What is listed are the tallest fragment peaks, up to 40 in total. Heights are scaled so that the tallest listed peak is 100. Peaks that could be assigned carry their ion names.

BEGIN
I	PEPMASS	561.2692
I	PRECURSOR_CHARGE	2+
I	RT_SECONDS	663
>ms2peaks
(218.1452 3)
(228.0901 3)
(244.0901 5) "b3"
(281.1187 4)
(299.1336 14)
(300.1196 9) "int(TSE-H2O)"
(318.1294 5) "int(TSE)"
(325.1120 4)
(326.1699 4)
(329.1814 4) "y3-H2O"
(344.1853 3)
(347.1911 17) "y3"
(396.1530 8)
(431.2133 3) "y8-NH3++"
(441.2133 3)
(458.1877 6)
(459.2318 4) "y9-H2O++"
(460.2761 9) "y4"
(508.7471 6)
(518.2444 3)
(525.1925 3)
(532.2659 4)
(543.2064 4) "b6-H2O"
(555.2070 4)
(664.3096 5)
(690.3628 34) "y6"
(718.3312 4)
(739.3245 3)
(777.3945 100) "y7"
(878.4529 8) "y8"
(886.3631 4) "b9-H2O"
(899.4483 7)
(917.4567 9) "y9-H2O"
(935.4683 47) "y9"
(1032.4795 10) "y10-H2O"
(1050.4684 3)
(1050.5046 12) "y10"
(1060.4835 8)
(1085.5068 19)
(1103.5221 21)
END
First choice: ADGTSETIEAK
Conf.: 0.99
Calculated monoisotopic mass: 1120.5248 Da | Mass error: -0.8 ppm | Backbone bonds with an ion: 7 of 10 | Precursor neutral mass: 1120.524 Da

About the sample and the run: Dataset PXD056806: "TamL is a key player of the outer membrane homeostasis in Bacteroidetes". Organism(s): Flavobacterium johnsoniae. Sample details: medium: CYE medium. Peptides were produced with trypsin as the protease. Acquired on timsTOF Pro.